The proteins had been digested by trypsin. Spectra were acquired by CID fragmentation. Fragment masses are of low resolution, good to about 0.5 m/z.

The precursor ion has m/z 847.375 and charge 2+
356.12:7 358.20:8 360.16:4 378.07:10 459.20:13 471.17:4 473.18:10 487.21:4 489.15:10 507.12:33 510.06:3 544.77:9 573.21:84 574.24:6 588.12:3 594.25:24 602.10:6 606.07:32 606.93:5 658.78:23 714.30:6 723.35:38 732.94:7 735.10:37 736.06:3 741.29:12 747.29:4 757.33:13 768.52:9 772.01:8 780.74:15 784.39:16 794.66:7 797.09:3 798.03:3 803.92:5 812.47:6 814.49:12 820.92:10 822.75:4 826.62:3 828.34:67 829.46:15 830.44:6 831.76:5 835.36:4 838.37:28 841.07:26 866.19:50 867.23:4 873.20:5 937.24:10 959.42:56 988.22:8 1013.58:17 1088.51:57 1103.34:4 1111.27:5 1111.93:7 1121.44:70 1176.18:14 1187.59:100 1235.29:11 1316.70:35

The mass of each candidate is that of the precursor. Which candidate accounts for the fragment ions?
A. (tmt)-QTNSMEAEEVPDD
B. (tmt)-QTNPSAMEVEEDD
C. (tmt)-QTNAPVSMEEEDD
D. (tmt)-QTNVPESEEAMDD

Candidate B, (tmt)-QTNPSAMEVEEDD. Matches among the b and y ions: 6 for A, 17 for B, 10 for C and 5 for D.

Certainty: very strong, 99%
Assigned peaks: {"b1": 358.20, "y3-H2O": 360.16, "y3": 378.07, "b2": 459.20, "y4-H2O": 489.15, "y4": 507.12, "b3": 573.21, "b3 iso1": 574.24, "y5-H2O": 588.12, "y5": 606.07, "y5 iso1": 606.93, "y6": 735.10, "y6 iso1": 736.06, "b5": 757.33, "b6": 828.34, "b6 iso1": 829.46, "precursor-H2O(2+)": 838.37, "y7": 866.19, "y7 iso1": 867.23, "y8": 937.24, "b7": 959.42, "b8": 1088.51, "y10-H2O": 1103.34, "y10": 1121.44, "b9": 1187.59, "y11": 1235.29, "b10": 1316.70}